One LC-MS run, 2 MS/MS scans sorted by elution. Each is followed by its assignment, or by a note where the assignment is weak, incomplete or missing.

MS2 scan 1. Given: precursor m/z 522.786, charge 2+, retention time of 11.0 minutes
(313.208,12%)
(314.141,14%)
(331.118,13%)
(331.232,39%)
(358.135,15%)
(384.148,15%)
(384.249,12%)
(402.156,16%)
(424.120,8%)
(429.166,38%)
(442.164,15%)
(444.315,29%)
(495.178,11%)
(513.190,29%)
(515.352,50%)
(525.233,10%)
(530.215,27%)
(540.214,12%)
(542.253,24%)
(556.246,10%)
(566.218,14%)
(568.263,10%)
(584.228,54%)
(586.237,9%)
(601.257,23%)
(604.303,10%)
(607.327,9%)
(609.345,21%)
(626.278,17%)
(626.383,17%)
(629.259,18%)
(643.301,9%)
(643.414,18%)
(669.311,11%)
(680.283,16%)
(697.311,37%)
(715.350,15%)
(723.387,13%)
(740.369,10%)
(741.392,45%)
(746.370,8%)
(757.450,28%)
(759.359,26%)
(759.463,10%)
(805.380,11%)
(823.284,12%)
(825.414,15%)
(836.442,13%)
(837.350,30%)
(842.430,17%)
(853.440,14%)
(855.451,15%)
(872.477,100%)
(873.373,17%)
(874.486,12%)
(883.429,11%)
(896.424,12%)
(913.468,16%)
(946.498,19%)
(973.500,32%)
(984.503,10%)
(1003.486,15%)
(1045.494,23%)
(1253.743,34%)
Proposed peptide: ATDNQAIKAL
Confidence in the match: firm, 99%
Order taken from the database: A1-T2
Fragment assignments: 314.14 [internal NQA], 331.23 [y(3)], 358.14 [internal DNQ], 384.15 [b(4)-H2O], 402.16 [b(4)], 444.32 [y(4)], 513.19 [b(5)-NH3], 515.35 [y(5)], 530.22 [b(5)], 584.23 [b(6)-NH3], 601.26 [b(6)], 626.38 [y(6)-NH3], 643.41 [y(6)], 697.31 [b(7)-NH3], 757.45 [y(7)], 842.43 [b(8)], 855.45 [y(8)-NH3], 872.48 [y(8)], 913.47 [b(9)]

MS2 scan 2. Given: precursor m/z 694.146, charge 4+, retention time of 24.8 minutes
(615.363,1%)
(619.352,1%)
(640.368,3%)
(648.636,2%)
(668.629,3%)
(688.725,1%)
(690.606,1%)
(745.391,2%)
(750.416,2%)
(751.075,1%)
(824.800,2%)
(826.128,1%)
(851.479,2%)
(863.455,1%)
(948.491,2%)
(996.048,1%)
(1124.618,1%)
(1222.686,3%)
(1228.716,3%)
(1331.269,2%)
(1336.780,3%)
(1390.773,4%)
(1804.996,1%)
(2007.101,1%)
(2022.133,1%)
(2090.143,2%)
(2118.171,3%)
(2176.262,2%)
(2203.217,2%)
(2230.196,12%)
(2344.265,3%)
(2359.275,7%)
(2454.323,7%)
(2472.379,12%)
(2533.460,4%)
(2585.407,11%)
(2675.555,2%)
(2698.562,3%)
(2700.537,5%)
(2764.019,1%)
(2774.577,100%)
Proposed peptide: none found

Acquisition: Material from Mus musculus was analysed. Neuropeptides in the extracellular space of mouse primary somatosensory cortex were sampled in vivo with a membrane-free silicon nanodialysis probe and analysed by LC-MS (DDA-PASEF discovery, PRM-PASEF targeted). Somatosensory cortex tissue extracts were analysed by DDA to build a spectral library and to compare peptides with local mRNA expression. Dialysate: collected in capillaries, C18 ZipTip cleanup. Tissue: three-step extraction (water, acidified acetone, 0.25% formic acid). nanoElute C18 column (75 µm x 150 mm), 0.1% formic acid/acetonitrile gradient, timsTOF Pro, DDA-PASEF or PRM-PASEF. There was no protease digestion in this experiment. Acquired on timsTOF Pro.